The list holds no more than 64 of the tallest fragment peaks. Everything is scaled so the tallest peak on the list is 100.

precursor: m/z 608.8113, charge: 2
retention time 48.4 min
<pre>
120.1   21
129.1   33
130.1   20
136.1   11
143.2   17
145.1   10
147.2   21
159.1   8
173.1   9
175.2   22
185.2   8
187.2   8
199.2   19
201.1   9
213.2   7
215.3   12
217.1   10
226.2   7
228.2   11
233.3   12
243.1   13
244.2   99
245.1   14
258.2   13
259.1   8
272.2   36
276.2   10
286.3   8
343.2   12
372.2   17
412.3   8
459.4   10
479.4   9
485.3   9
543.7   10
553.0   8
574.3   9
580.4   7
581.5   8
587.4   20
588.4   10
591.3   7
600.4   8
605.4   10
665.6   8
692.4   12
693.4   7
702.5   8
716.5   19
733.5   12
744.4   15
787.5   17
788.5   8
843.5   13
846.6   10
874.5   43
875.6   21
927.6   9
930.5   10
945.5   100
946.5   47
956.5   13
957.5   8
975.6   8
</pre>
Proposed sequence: [Carbamidomethyl]-DVASAEALIDR
Confidence: medium, 75%
Alternatives: D[Carbamidomethyl]VASAEALIDR [very low, 15%]
The fragments leave the site open.
Protein: Spectrin alpha chain (A0A913XIN2); Protein positions: 1317-1327; Protein's organism: Exaiptasia diaphana; Precursor neutral mass: 1215.608 Da
Explained peaks (best match): 175.2 y1, 587.4 y5, 716.5 y6, 787.5 y7, 874.5 y8, 945.5 y9, 173.1 b1, 272.2 b2, 343.2 b3, 927.6 b9, 412.3 b4-H2O, 145.1 a1, 244.2 a2, 588.4 y5 isotope, 788.5 y7 isotope, 875.6 y8 isotope, 946.5 y9 isotope

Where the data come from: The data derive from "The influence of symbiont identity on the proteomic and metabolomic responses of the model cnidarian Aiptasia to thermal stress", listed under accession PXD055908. Material from Exaiptasia diaphana was analysed. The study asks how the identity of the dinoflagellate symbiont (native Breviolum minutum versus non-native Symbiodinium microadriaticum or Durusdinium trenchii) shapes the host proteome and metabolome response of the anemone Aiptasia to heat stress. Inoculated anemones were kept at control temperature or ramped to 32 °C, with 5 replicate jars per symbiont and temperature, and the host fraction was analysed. Conditions of this sample: material: host tissue fraction (symbionts removed). Cleavage enzyme: trypsin. Run on Orbitrap Fusion Lumos, fragmented with HCD. Fragments were measured at unit resolution, so match them within 0.5 m/z.